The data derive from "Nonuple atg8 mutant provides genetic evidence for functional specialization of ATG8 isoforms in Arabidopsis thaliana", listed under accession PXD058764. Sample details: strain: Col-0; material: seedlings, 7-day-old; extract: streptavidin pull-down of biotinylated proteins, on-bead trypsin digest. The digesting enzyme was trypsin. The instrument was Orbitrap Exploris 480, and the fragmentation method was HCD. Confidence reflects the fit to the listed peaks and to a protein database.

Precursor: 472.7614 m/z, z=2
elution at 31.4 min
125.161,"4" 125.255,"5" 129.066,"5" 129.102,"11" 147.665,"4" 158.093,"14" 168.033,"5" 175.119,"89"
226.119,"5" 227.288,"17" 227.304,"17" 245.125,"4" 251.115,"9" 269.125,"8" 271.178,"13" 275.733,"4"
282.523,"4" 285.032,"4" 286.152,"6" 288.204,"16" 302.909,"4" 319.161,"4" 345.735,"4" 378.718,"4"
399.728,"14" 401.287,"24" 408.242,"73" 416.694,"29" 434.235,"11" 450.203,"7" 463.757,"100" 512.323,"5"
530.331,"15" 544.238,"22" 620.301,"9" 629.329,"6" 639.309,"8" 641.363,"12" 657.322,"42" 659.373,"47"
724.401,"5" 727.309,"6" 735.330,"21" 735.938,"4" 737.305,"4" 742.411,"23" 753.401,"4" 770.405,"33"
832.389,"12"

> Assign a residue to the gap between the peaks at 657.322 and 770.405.
Measured gap 113.083 versus residue mass 113.084: a match to leucine or isoleucine (L/I).

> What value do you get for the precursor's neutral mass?
It is 943.508 Da, since (m/z − 1.00728) × 2 gives that value.

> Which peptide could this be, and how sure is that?
* EREELLR (confidence 99%)

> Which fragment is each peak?
175.119 = y1; 288.204 = y2; 401.287 = y3; 530.331 = y4; 659.373 = y5; 408.242 = y6^2+; 286.152 = b2; 544.238 = b4; 657.322 = b5; 770.405 = b6; 158.093 = y1-NH3; 271.178 = y2-NH3; 512.323 = y4-H2O; 641.363 = y5-H2O; 399.728 = y6-NH3^2+; 269.125 = b2-NH3; 639.309 = b5-H2O; 629.329 = a5; 742.411 = a6; 463.757 = p-H2O^2+

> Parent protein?
Eukaryotic translation initiation factor 3 subunit A (TIF3A1, Q9LD55), residues 854 to 860; the same sequence is also encoded elsewhere (other genes: 3).